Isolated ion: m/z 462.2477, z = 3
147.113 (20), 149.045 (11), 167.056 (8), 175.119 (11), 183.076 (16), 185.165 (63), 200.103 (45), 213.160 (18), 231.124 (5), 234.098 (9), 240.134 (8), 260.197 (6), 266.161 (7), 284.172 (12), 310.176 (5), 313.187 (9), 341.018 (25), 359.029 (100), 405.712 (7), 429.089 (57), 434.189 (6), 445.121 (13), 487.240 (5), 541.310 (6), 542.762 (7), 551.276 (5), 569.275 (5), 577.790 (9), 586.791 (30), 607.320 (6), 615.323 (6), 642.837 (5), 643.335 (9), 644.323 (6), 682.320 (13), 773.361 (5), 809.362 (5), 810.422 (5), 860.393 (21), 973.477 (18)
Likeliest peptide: VIAQLSECEKHK (0.99)
Molecular formula: C59H101N17O19S | Intensity explained: 35% | Source protein: DNA repair protein RAD50 (RAD50, Q92878) | Location: 983-994 | Organism: Homo sapiens | Observed mass: 1383.721 Da | Order taken from the database: A3-Q4, E9-K10
Fragment ions: 147.113 is y1+ | 284.172 is y2+ | 541.310 is y4+ | 644.323 is y5+ | 773.361 is y6+ | 860.393 is y7+ | 487.240 is y8++ | 586.791 is y10++ | 643.335 is y11++ | 213.160 is b2+ | 266.161 is y2-H2O+ | 577.790 is y10-H2O++ | 185.165 is a2+ | 313.187 is IAQ internal

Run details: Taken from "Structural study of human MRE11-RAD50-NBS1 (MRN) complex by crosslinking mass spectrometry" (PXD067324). Species of origin: Homo sapiens. The sample: material: purified recombinant MRN complex with ATM and DNA; strain: Expi293F (expression host); treatment: BS3 crosslinking with 80 bp dsDNA, ATP and ATM; extract: in-gel trypsin digest. Proteins were subjected to digestion with trypsin. Spectrometer: Orbitrap Exploris 480. Multiply charged fragments may be listed at their singly charged m/z, since the data were charge-deconvoluted.